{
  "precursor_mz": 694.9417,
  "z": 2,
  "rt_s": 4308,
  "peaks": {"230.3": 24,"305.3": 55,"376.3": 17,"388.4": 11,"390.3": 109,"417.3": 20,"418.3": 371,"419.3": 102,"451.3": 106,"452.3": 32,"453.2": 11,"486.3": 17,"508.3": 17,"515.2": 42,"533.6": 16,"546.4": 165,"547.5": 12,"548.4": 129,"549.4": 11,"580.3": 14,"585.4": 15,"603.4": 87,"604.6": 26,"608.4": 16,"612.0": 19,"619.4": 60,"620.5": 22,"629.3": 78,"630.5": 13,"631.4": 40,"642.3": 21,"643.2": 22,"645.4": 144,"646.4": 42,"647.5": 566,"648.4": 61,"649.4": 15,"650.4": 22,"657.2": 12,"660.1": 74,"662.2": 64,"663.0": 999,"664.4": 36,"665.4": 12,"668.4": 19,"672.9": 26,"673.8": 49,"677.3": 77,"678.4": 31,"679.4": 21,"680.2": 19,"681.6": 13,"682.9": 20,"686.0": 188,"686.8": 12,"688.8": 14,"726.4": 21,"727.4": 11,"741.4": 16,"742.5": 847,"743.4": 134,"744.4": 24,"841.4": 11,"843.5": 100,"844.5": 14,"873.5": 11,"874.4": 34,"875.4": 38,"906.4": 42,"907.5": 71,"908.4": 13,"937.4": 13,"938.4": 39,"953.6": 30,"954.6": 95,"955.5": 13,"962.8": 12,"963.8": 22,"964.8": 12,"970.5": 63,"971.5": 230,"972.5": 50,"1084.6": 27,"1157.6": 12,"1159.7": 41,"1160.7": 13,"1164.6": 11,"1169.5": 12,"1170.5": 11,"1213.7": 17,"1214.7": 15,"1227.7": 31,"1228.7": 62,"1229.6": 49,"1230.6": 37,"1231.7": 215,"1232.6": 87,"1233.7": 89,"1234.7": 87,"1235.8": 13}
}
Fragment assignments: 451.3 -> y1 +K[TMTpro]; 548.4 -> y2 +P; 645.4 -> y3 +P; 742.5 -> y4 +P; 843.5 -> y5 +T; 971.5 -> y6 +Q; 418.3 -> b1 +[TMTpro]-I; 546.4 -> b2 +Q; 647.5 -> b3 +T; 744.4 -> b4 +P; 938.4 -> b6 +PP; 953.6 -> y6-H2O; 954.6 -> y6-NH3; 629.3 -> b3-H2O; 726.4 -> b4-H2O; 390.3 -> a1; 619.4 -> a3; 686.0 -> p-H2O^2; 419.3 -> b1 iso1; 452.3 -> y1 iso1; 547.5 -> b2 iso1; 549.4 -> y2 iso1; 646.4 -> y3 iso1; 648.4 -> b3 iso1; 743.4 -> y4 iso1; 844.5 -> y5 iso1; 955.5 -> y6-NH3 iso1; 972.5 -> y6 iso1
Best hit: [TMTpro]-IQTPPPK[TMTpro]
Probability correct: 99%
Next best: none found
Modifications: a TMTpro tag on the N-terminus and a TMTpro tag on K7
Elemental formula: C52[13C]14H111N11[15N]4O16
Theoretical neutral mass: 1387.8684 Da
Error: +0.3 ppm
Backbone bonds with an ion: 6 of 6
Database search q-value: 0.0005
From protein: Protein PRRC2A (PRRC2A, P48634)
Species: Homo sapiens

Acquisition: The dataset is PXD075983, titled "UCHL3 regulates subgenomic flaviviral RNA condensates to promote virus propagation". The sample analysed here came from Homo sapiens. Sample details: strain: HEK293; material: streptavidin pulldown of cell lysate; extract: biotinylated proteins (BASU proximity labelling, streptavidin enrichment); mixed conditions: ZIKV sfRNA-BoxB or control RNA motif, Zika virus or mock infection. Cleaved with trypsin. These are CID spectra acquired on Q Exactive HF. MS2 resolution: low (0.5 m/z tolerance).